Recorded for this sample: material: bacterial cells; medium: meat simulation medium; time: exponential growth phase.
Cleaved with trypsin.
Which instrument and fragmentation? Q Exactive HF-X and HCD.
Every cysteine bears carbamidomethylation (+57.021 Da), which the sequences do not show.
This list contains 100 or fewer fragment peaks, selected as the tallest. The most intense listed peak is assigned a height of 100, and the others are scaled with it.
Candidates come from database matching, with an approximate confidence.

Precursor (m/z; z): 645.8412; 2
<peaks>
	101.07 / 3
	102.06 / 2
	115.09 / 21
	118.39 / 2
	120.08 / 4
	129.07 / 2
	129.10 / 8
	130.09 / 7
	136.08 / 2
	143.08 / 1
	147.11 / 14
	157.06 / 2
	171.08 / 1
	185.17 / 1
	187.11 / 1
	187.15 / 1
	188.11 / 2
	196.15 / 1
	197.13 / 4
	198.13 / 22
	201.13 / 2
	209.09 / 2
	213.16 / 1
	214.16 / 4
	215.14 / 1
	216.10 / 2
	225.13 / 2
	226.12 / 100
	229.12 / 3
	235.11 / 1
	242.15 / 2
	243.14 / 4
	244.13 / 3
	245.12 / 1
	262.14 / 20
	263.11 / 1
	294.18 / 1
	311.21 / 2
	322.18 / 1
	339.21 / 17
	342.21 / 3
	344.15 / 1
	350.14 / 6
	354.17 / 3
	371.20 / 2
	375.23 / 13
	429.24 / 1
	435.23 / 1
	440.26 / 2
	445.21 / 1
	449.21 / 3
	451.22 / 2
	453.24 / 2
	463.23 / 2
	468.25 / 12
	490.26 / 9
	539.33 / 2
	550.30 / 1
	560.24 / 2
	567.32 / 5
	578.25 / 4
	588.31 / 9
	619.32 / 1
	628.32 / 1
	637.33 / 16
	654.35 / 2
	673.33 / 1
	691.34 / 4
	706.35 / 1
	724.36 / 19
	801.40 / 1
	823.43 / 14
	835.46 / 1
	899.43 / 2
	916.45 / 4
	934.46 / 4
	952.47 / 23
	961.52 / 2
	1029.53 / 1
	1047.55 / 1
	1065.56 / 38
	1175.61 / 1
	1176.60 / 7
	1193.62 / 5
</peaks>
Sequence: PQIEVSFDIDK
Confidence: confident
Chemical formula: C58H91N13O20
Theoretical neutral mass: 1289.6503 Da
Intensity explained: 87%
Cleavages seen: 10 of 10
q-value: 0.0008
Observed mass: 1289.668 Da
Peptide ends: one end was not made by the enzyme
Order taken from the database: none
Assigned peaks: {"Imm-Q": 101.07, "Imm-E": 102.06, "Imm-F": 120.08, "y1-H2O": 129.10, "y1-NH3": 130.09, "y1": 147.11, "internal VS": 187.11, "a2": 198.13, "internal EV-CO": 201.13, "b2-NH3": 209.09, "internal QI-CO": 214.16, "internal IE-CO": 215.14, "internal IE-H2O": 225.13, "b2": 226.12, "internal EV": 229.12, "internal SF": 235.11, "internal QI": 242.15, "internal IE": 243.14, "y2-H2O": 244.13, "y2-NH3": 245.12, "y2": 262.14, "internal FD": 263.11, "a3": 311.21, "b3-NH3": 322.18, "b3": 339.21, "internal IEV": 342.21, "internal DID": 344.15, "internal SFD": 350.14, "y6-NH3++": 354.17, "internal QIE": 371.20, "y3": 375.23, "internal IEVS": 429.24, "a4": 440.26, "internal VSFD": 449.21, "b4-NH3": 451.22, "internal EVSF": 463.23, "b4": 468.25, "y4": 490.26, "a5": 539.33, "b5-NH3": 550.30, "b5": 567.32, "y10-H2O++": 588.31, "y5-H2O": 619.32, "y5": 637.33, "b6": 654.35, "y6-H2O": 706.35, "y6": 724.36, "y7": 823.43, "b8-NH3": 899.43, "b8": 916.45, "y8-H2O": 934.46, "y8": 952.47, "y9-H2O": 1047.55, "y9": 1065.56, "y10-H2O": 1175.61, "y10-NH3": 1176.60, "y10": 1193.62}